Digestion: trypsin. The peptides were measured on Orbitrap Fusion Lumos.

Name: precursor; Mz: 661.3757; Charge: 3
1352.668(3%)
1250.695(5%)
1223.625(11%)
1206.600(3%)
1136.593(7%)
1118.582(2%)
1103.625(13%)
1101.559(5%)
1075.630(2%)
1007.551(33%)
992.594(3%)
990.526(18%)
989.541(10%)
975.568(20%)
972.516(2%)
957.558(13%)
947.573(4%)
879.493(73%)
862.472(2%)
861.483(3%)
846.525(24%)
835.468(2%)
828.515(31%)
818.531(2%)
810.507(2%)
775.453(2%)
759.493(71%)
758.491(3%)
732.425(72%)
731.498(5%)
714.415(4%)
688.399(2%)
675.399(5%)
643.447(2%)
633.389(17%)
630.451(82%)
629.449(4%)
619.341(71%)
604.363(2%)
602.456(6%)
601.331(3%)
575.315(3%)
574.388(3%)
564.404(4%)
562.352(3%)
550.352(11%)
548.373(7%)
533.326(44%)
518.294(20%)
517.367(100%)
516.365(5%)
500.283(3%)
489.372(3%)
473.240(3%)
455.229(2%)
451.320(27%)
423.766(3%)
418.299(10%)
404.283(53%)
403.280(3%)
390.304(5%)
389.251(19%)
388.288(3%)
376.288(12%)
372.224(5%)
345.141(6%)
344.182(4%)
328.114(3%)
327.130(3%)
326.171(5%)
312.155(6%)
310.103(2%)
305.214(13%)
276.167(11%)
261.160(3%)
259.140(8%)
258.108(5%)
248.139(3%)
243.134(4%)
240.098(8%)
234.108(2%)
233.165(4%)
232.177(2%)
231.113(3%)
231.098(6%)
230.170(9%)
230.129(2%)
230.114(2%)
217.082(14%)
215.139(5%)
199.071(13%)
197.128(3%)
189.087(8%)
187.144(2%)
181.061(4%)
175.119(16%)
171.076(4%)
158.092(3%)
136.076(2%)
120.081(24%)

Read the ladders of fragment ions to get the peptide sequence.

Converting the precursor at m/z 661.3757 (3+) to neutral mass gives 1981.105 Da.

The y ions, taken from the C-terminus, build up from water plus a proton (19.018):
y1 175.119: +156.101 = R
y2 276.167: +101.048 = T
y3 389.251: +113.084 = L/I
y4 518.294: +129.043 = E
y5 619.341: +101.047 = T
y6 732.425: +113.084 = L/I
y7 879.493: +147.068 = F
y8 1007.551: +128.058 = Q
y9 1136.593: +129.042 = E
y10 1223.625: +87.032 = S
y11 1352.668: +129.043 = E
The whole peptide (MH+) lies 629.44 above the last y ion, matching residues not identified by this step

The b ions, taken from the N-terminus, build up from a proton (1.007):
b1 404.283: +403.276 = V with the terminal +304.21
b2 517.367: +113.084 = L/I
b3 630.451: +113.084 = L/I
b4 759.493: +129.042 = E
b5 846.525: +87.032 = S
b6 975.568: +129.043 = E
b7 1103.625: +128.057 = Q
b8 1250.695: +147.070 = F

Match = (+304.21)-VLLESEQFLTELTR, mass (calc.) = 1981.106 Da. The mass differences alone cannot distinguish L from I.

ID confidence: confident, 99%
Ion assignments: {"immonium F": 120.081, "y1-NH3": 158.092, "y1": 175.119, "internal LT-CO": 187.144, "internal ES-CO": 189.087, "internal LT-H2O": 197.128, "internal ES-H2O": 199.071, "internal LT": 215.139, "internal ES": 217.082, "internal EQ-CO": 230.114, "internal TE": 231.098, "internal FL-CO": 233.165, "internal EQ-H2O": 240.098, "internal LE": 243.134, "internal EQ": 258.108, "y2-NH3": 259.140, "internal FL": 261.160, "y2": 276.167, "intact tag": 305.214, "internal LTE-H2O": 326.171, "internal SEQ-H2O": 327.130, "internal LTE": 344.182, "internal SEQ": 345.141, "y3-NH3": 372.224, "a1": 376.288, "y3": 389.251, "b1": 404.283, "a2": 489.372, "y4-H2O": 500.283, "b2": 517.367, "y4": 518.294, "y5-H2O": 601.331, "a3": 602.456, "y5": 619.341, "b3": 630.451, "y6-H2O": 714.415, "a4": 731.498, "y6": 732.425, "b4": 759.493, "a5": 818.531, "b5-H2O": 828.515, "b5": 846.525, "y7-H2O": 861.483, "y7-NH3": 862.472, "y7": 879.493, "a6": 947.573, "b6-H2O": 957.558, "b6": 975.568, "y8-H2O": 989.541, "y8-NH3": 990.526, "y8": 1007.551, "a7": 1075.630, "b7": 1103.625, "y9-H2O": 1118.582, "y9": 1136.593, "y10-NH3": 1206.600, "y10": 1223.625, "b8": 1250.695, "y11": 1352.668}